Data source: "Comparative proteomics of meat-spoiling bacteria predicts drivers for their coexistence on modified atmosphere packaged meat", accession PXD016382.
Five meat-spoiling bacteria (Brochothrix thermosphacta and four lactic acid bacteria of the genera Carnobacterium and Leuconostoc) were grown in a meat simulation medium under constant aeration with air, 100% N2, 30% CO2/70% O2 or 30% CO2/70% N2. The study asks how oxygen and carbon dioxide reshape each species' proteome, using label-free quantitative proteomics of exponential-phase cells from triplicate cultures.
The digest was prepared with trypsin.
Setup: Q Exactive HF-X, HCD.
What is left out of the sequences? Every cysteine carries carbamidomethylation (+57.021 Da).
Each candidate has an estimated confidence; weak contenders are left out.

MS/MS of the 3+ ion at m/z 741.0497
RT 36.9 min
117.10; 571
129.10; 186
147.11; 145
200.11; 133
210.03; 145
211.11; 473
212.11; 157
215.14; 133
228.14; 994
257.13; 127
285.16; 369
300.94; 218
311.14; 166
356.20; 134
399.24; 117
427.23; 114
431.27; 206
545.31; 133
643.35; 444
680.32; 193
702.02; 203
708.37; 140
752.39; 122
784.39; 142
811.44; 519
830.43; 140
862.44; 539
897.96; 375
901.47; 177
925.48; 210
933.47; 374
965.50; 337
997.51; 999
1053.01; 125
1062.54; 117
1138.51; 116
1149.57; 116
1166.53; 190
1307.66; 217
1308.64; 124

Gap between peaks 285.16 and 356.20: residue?
The peaks are 71.04 apart, matching alanine (A) with residue mass 71.04.

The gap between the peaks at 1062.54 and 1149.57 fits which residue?
Subtraction gives 87.03, which matches the residue mass of serine (S) (87.03).

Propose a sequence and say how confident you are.
VQGAAAGVM(+15.99)ISASHNPAPDNGIK
Certainty: almost certain

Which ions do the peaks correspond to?
y1 +K (147.11) | y4 +NGI (431.27) | y6 +PD (643.35) | y8 +PA (811.44) | y9 +N (925.48) | y10 +H (1062.54) | y11 +S (1149.57) | y13 +SA (1307.66) | y15++ +M(+15.99)I (784.39) | y17++ +GV (862.44) | y18++ +A (897.96) | y19++ +A (933.47) | y21++ +GA (997.51) | b2 +VQ (228.14) | b3 +G (285.16) | b4 +A (356.20) | b5 +A (427.23) | y1-H2O (129.10) | y15-CH4SO++ (752.39) | y19-CH4SO++ (901.47) | y21-CH4SO++ (965.50) | y22-NH3++ (1053.01) | b2-NH3 (211.11) | a5 (399.24) | internal GAA (200.11) | internal NP (212.11) | internal QGA (257.13)